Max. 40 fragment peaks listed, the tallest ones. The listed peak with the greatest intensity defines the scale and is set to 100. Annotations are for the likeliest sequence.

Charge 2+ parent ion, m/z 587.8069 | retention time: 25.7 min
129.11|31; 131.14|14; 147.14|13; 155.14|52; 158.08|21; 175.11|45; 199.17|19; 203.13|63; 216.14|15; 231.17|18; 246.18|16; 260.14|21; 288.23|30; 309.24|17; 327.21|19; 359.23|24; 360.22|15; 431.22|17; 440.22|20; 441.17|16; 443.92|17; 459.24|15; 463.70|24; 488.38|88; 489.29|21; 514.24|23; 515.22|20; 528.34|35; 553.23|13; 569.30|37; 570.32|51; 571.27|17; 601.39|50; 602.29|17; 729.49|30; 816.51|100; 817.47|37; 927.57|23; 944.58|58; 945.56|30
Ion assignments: 175.11 is y1+ +R, 246.18 is y2+ +A, 431.22 is y4+ +AN, 488.38 is y5+ +G, 601.39 is y6+ +L, 729.49 is y7+ +Q, 816.51 is y8+ +S, 944.58 is y9+ +Q, 231.17 is b2+ +VM, 359.23 is b3+ +Q, 158.08 is y1-NH3+, 927.57 is y9-NH3+, 203.13 is a2+, 489.29 is y5+ isotope, 602.29 is y6+ isotope, 817.47 is y8+ isotope, 945.56 is y9+ isotope
Sequence: VMQSQLGANAR [99%]
Error: +5.8 ppm
Share of listed intensity explained: 55%
Bonds covered: 8 of 10
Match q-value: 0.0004
Protein's organism: Trypanosoma brucei
Measured neutral mass: 1173.599 Da

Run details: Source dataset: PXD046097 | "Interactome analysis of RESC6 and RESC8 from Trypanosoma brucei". The specimen is from Trypanosoma brucei. Sample conditions: strain: procyclic form 29-13; material: mitochondrial extract; extract: streptavidin pulldown of biotinylated proteins; genotype: RESC8-TurboID, RESC14 RNAi. The enzyme used for digestion was trypsin. Fragmentation by HCD; spectra measured on Orbitrap Fusion Lumos. Fragment masses are of low resolution, good to about 0.5 m/z.